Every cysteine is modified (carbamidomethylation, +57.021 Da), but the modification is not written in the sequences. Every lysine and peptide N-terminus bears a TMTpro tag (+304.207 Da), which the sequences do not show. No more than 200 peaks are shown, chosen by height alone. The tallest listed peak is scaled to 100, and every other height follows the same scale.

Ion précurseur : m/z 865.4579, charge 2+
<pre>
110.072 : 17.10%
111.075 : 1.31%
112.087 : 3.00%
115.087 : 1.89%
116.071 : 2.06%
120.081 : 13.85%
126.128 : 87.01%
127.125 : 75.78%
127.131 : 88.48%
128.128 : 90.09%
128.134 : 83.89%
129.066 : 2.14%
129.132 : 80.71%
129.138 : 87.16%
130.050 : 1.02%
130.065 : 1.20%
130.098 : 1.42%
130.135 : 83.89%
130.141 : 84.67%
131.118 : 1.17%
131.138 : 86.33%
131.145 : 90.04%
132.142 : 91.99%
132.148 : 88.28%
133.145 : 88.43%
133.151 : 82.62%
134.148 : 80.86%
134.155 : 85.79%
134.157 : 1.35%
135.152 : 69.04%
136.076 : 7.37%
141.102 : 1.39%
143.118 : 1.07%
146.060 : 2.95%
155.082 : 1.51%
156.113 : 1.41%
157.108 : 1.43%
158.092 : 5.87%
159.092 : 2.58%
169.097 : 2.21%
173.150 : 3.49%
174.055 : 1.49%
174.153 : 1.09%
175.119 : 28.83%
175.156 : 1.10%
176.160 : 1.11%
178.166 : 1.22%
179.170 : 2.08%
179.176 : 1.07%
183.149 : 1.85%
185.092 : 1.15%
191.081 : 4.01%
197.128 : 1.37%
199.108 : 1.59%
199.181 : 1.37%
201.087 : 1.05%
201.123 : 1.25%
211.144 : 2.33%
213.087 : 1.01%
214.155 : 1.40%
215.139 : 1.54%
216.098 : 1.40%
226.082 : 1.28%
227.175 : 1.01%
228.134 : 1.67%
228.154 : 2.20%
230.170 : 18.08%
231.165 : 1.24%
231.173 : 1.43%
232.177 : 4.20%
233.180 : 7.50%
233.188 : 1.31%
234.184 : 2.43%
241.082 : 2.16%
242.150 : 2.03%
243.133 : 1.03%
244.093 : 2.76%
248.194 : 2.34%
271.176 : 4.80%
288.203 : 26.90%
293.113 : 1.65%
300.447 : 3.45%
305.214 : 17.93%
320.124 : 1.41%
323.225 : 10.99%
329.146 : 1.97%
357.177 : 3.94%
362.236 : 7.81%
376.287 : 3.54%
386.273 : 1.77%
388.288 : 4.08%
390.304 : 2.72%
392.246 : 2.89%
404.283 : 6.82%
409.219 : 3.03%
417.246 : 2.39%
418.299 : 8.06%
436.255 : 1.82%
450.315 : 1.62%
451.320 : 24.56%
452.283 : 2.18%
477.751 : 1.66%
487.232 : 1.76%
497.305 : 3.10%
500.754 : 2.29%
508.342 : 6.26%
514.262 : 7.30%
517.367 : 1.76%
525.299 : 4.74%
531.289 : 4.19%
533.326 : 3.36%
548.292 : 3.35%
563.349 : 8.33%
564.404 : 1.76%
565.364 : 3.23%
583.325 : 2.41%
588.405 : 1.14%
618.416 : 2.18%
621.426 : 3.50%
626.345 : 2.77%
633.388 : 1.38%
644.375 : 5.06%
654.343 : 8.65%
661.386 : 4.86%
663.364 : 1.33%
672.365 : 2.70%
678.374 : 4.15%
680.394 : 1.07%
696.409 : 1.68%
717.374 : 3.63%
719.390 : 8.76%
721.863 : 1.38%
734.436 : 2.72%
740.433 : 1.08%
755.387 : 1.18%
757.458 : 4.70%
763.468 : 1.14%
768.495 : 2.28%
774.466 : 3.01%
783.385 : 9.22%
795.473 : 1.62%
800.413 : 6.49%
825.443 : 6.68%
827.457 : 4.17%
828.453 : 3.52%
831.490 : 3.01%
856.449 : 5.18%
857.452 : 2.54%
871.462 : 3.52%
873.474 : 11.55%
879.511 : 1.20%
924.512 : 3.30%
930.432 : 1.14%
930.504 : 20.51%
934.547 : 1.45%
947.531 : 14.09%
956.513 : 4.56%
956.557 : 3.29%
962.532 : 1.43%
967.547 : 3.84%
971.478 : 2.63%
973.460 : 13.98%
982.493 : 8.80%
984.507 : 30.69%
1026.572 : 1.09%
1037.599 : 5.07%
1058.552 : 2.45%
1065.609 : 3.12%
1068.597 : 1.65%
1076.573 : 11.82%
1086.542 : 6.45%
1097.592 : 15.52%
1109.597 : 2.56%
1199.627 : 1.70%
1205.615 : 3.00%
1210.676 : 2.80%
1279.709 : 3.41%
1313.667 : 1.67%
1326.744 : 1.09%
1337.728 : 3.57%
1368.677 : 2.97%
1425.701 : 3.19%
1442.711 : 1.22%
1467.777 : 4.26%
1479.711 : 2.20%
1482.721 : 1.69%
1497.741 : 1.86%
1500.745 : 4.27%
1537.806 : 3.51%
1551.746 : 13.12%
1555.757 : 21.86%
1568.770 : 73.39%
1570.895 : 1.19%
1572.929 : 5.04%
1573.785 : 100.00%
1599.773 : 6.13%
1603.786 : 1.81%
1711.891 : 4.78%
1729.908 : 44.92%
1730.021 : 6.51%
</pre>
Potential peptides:
1. GYEEW(kyn)LLNEIR, high
Elemental formula: C72[13C]7H121N17[15N]2O24; Monoisotopic mass: 1728.9007 Da
Explained peaks: 112.087 is Imm-R-NH3; 126.128 is tag reporter; 127.125 is tag reporter; 127.131 is tag reporter; 128.128 is tag reporter; 128.134 is tag reporter; 129.132 is tag reporter; 129.138 is tag reporter; 130.135 is tag reporter; 130.141 is tag reporter; 131.138 is tag reporter; 131.145 is tag reporter; 132.142 is tag reporter; 132.148 is tag reporter; 133.145 is tag reporter; 133.151 is tag reporter; 134.148 is tag reporter; 134.155 is tag reporter; 134.157 is tag reporter; 135.152 is tag reporter; 136.076 is Imm-Y; 157.108 is y1-H2O; 158.092 is y1-NH3; 159.092 is Imm-W; 175.119 is y1; 271.176 is y2-NH3; 288.203 is y2; 305.214 is intact tag; 357.177 is internal LNE; 362.236 is b1; 417.246 is y3; 497.305 is a2; 514.262 is y4-NH3; 525.299 is b2; 531.289 is y4; 626.345 is a3; 644.375 is y5; 654.343 is b3; 740.433 is y6-NH3; 755.387 is a4; 757.458 is y6; 783.385 is b4; 856.449 is precursor-H2O 2+; 930.504 is y7-NH3; 947.531 is y7; 973.460 is b5; 1058.552 is a6; 1076.573 is y8; 1086.542 is b6; 1199.627 is b7; 1205.615 is y9; 1313.667 is b8; 1368.677 is y10; 1442.711 is b9; 1729.908 is precursor

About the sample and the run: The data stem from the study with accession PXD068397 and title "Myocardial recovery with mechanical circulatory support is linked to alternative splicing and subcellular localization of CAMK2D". The sample originates from Homo sapiens. Heart tissue reduced/alkylated (TCEP, chloroacetamide), SP3 Lys-C/trypsin digestion, TiO2 then Fe-NTA phosphopeptide enrichment, TMTpro labelling, high-pH reversed-phase fractionation into 12 fractions, nanoLC C18 on Q Exactive HF-X, DDA top15 HCD. Digest: trypsin. Instrument of acquisition: Q Exactive HF-X. Charge deconvolution was applied to those fragments whose charge was readable.